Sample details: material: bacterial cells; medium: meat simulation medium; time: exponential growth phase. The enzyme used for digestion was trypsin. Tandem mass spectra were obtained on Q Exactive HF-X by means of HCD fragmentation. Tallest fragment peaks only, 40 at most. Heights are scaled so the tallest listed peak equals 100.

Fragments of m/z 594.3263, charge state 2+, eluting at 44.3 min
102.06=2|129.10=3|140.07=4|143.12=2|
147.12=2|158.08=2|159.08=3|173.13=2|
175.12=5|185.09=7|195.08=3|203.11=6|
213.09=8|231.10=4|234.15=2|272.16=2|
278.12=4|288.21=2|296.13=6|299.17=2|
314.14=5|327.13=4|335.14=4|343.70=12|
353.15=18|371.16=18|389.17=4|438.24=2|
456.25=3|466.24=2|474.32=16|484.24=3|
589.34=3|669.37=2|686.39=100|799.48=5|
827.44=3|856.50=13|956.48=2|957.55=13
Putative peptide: ETTGLPDSVLR
Reliability: very strong
Modified residues: none; Chemical formula: C50H86N14O19; Monoisotopic mass: 1186.6194 Da; Precursor error: +15.7 ppm; Share of listed intensity explained: 69%; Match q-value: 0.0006; Source protein: Putative tRNA (cytidine(34)-2'-O)-methyltransferase (trmL, A0A1D2K9R3); Protein positions: 106-116
Marked peaks:
  102.06 a1
  159.08 TG internal
  175.12 y1
  203.11 a2
  213.09 b2-H2O
  231.10 b2
  272.16 TGL internal
  288.21 y2
  314.14 b3-H2O
  343.70 y6²⁺
  371.16 b4-H2O
  389.17 b4
  484.24 b5-H2O
  589.34 y5
  669.37 y6-NH3
  686.39 y6
  799.48 y7
  856.50 y8
  957.55 y9